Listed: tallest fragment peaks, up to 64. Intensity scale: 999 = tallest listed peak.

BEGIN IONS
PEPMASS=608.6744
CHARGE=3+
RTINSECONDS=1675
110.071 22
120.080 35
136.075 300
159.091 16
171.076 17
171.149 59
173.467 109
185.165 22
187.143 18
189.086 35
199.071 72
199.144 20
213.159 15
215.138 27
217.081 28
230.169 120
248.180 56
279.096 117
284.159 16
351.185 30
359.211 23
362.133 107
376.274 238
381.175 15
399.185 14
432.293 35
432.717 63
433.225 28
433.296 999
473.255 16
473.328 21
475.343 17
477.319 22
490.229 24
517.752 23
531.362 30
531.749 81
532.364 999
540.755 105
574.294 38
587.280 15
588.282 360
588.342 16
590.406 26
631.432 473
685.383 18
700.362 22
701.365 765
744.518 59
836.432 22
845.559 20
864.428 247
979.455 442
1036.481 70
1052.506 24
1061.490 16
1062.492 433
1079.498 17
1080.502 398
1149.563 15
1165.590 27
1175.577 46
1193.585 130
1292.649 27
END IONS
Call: (tmt)-ENDLYDTLVVGK(tmt)
Certainty: 99%
PTMs: a TMT 6/10/11-plex tag on the N-terminus and a TMT 6/10/11-plex tag on K12
Chemical formula: C76[13C]8H136N16[15N]2O26
Bonds covered: 11 of 11
Protein match: Clathrin heavy chain (CTHT_0072960, G0SHQ1)
Location: 904-915
Residues the ladder does not order: none
Peaks accounted for: imm Y = 136.075 | int. VV-CO = 171.149 | int. LV-CO = 185.165 | int. TL-CO = 187.143 | int. DT-CO = 189.086 | int. DT-H2O = 199.071 | int. VV = 199.144 | int. LV = 213.159 | int. TL = 215.138 | int. DT = 217.081 | tag ion = 230.169 | int. YD = 279.096 | b1 = 359.211 | y1 = 376.274 | y2 = 433.296 | b2 = 473.255 | y3 = 532.364 | b3 = 588.282 | y4 = 631.432 | b4 = 701.365 | y5 = 744.518 | a5 = 836.432 | y6 = 845.559 | b5 = 864.428 | b6 = 979.455 | a7 = 1052.506 | b7-H2O = 1062.492 | b7 = 1080.502 | a8 = 1165.590 | b8-H2O = 1175.577 | b8 = 1193.585 | b9 = 1292.649

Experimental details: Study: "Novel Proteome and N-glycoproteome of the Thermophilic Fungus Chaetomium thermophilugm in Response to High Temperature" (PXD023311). The analysed material came from Thermochaetoides thermophila. Conditions of this sample: strain: CGMCC 3.17990; material: mycelium; medium: CCM medium; time: 3 days growth; temperature: 30, 50 and 55 °C mixed in one TMT set; fraction: 12. For digestion, trypsin was used. Measured on Q Exactive Plus (HCD).